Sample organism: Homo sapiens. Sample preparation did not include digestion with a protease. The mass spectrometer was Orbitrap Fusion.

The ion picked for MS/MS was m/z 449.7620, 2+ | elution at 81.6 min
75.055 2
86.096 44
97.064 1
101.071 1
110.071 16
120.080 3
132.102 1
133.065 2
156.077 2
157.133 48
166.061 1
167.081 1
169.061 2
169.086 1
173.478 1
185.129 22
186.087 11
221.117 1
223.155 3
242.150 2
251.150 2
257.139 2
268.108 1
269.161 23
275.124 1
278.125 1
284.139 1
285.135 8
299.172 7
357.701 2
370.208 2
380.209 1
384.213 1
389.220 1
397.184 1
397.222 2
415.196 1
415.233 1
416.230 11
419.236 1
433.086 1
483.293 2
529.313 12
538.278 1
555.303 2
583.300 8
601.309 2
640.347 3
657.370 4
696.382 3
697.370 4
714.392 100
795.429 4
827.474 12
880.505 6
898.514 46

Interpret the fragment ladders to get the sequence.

The precursor sits at m/z 449.7620 with charge 2+, so the neutral mass is 897.509 Da.

From the C-terminus, the y series, with water plus one proton (19.018) as its origin:
y1 132.102: +113.084 = L/I
y2 269.161: +137.059 = H
y3 416.230: +147.069 = F
y4 529.313: +113.083 = L/I
y5 657.370: +128.057 = Q
y6 714.392: +57.022 = G
y7 827.474: +113.082 = L/I
Gap between the last y ion and the whole peptide (MH+): 71.04 = A

b fragments, read from the N-terminus, starting with one proton (1.007):
b2 185.129: +184.122 = maybe A + L/I; order not shown
b3 242.150: +57.021 = G
b4 370.208: +128.058 = Q
b5 483.293: +113.085 = L/I
Last b -> MH+ - H2O (whole peptide): 397.21 = a gap of unknown composition

The peptide ALGQLFHI is the match, with a theoretical mass of 897.507 Da. The mass differences alone cannot distinguish L from I.

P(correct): 99%
Peak annotations: {"y1": 132.102, "y2": 269.161, "y3": 416.230, "y4": 529.313, "y5": 657.370, "y6": 714.392, "y6++": 357.701, "y7": 827.474, "b2": 185.129, "b3": 242.150, "b4": 370.208, "b5": 483.293, "b7++": 384.213, "y2-H2O": 251.150, "y5-NH3": 640.347, "y6-NH3": 697.370, "a2": 157.133, "precursor": 898.514, "int(GQ)": 186.087, "int(FH-CO)": 257.139, "int(FH)": 285.135, "int(LGQ)": 299.172, "int(QLF)": 389.220, "Imm-L/I": 86.096, "Imm-Q": 101.071, "Imm-H": 110.071, "Imm-F": 120.080}